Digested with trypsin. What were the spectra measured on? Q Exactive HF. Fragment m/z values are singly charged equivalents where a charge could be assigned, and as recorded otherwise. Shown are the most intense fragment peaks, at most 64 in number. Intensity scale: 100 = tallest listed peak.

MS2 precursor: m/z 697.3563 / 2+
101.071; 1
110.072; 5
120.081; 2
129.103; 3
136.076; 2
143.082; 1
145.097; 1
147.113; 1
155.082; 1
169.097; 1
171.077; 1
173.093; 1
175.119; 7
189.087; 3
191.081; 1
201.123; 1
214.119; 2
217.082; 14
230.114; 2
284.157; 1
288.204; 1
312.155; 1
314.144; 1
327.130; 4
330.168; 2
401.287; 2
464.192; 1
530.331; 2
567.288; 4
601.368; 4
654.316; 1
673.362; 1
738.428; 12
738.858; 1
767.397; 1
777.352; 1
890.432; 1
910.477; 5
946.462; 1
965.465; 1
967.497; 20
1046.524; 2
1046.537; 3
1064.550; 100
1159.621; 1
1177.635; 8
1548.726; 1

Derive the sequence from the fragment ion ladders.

The precursor at m/z 697.3563, charge 2+, has a neutral mass of 1392.698 Da.

Reading from the C-terminal end, the y series starts at water plus a proton (19.018):
y1 175.119: +156.101 = R
y2 288.204: +113.085 = L/I
y3 401.287: +113.083 = L/I
y4 530.331: +129.044 = E
y5 601.368: +71.037 = A
y6 738.428: +137.060 = H
y8 910.477: +172.049 = maybe D + G; order not shown
y9 967.497: +57.020 = G
y10 1064.550: +97.053 = P
y11 1177.635: +113.085 = L/I
Final y -> MH+: 216.07 = maybe D + T, or E + S; order not shown

Start at 1.007 (a proton) and follow the b series from the N-terminus:
b2 217.082: +216.075 = maybe D + T, or E + S; order not shown
b3 330.168: +113.086 = L/I

What the steps support is <216.075>LPG<172.049>HAELLR; they leave the rest open. Mass does not tell L from I, so L stands for either.

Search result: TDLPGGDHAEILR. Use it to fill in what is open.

TD weighs 216.075, for the gap of 216.075.
GD weighs 172.048, for the gap of 172.049.
Whole peptide: calculated 1392.700 Da, measured 1392.698.

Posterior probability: 0.99
Matched peaks: imm H = 110.072; internal PG = 155.082; y1 = 175.119; a2 = 189.087; b2 = 217.082; y2 = 288.204; b3-H2O = 312.155; internal PGGD = 327.130; b3 = 330.168; y3 = 401.287; internal PGGDH = 464.192; y4 = 530.331; y5 = 601.368; y6 = 738.428; y8 = 910.477; y9 = 967.497; y10-H2O = 1046.537; y10 = 1064.550; y11-H2O = 1159.621; y11 = 1177.635